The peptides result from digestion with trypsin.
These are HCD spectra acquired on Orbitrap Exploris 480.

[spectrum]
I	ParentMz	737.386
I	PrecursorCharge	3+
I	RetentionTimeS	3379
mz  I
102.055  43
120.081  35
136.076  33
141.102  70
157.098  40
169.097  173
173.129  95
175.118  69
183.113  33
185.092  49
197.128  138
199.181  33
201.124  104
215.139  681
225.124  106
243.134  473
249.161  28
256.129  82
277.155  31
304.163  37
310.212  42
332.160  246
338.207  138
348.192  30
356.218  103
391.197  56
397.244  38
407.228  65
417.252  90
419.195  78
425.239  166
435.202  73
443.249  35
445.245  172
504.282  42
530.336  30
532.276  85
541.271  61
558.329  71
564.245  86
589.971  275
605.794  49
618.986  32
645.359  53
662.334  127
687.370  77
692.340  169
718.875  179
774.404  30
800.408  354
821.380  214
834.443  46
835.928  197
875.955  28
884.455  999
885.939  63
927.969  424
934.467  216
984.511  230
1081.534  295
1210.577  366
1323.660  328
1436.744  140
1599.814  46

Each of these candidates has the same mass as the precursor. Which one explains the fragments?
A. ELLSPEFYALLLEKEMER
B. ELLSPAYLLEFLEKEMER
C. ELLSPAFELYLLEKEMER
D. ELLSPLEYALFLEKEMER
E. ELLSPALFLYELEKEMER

B

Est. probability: 0.99
Annotated peaks:
a1: 102.06
imm(F): 120.08
imm(Y): 136.08
internal-PA-28: 141.10
internal-SP-28: 157.10
internal-PA: 169.10
internal-LS-28: 173.13
y1: 175.12
internal-LS-18: 183.11
internal-SP: 185.09
internal-LS: 201.12
a2: 215.14
b2-18: 225.12
b2: 243.13
internal-YL-28: 249.16
internal-SPA: 256.13
internal-YL: 277.16
y2: 304.16
internal-PAY: 332.16
b3-18: 338.21
internal-AYL: 348.19
b3: 356.22
internal-SPAY: 419.20
b4-18: 425.24
y3: 435.20
b4: 443.25
internal-PAYL: 445.25
y8(2+): 541.27
internal-PAYLL: 558.33
y4: 564.25
y9(2+): 605.79
y15(3+): 618.99
y10(2+): 662.33
internal-PAYLLE: 687.37
y5: 692.34
y11(2+): 718.88
b7: 774.40
y12(2+): 800.41
y6: 821.38
y13(2+): 835.93
y14(2+): 884.46
y15(2+): 927.97
y7: 934.47
y16(2+): 984.51
y8: 1081.53
y9: 1210.58
y10: 1323.66
y11: 1436.74
y12: 1599.81